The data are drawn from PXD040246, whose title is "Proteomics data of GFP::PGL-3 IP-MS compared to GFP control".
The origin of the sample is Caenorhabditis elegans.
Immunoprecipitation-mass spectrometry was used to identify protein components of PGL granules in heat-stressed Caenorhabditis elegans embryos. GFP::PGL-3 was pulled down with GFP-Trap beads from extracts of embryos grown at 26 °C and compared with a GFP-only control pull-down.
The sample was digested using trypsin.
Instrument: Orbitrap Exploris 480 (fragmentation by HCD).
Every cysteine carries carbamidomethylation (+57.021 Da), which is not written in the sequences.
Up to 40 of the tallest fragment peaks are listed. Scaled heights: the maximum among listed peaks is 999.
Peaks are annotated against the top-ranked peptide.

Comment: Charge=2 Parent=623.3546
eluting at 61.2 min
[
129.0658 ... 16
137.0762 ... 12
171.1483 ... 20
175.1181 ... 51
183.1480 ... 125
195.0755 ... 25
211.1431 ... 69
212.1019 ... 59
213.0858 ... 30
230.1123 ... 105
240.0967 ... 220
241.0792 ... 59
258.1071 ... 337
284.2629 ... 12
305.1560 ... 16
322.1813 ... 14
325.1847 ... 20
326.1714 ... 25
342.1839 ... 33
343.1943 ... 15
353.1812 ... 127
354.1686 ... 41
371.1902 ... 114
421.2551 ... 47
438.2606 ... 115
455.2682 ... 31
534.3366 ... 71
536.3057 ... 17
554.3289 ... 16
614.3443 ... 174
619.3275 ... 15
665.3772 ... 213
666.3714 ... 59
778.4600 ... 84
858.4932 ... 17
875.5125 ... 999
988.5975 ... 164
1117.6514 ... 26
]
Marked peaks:
mz,ion
175.1181,y1
183.1480,IP-CO internal
211.1431,IP internal
230.1123,a2
240.0967,b2-H2O
241.0792,b2-NH3
258.1071,b2
305.1560,y2-NH3
342.1839,PIM internal
343.1943,a3
353.1812,b3-H2O
371.1902,b3
421.2551,y3
438.2606,y7++
455.2682,IPIM internal
534.3366,y4
614.3443,parent-H2O++
665.3772,y5
778.4600,y6
858.4932,y7-NH3
875.5125,y7
988.5975,y8
Peptide: QEIPIMIVFR (99%)
Formula: C58H96N14O14S; Monoisotopic mass: 1244.6951 Da; Precursor error: -0.4 ppm; Cleavages seen: 7 of 9; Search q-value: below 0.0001; Protein match: DNA-directed RNA polymerase II subunit RPB2 (rpb-2, Q10578); Position in protein: 271-280; Taxon: Caenorhabditis elegans; Residues the ladder does not order: Q1-E2, V8-F9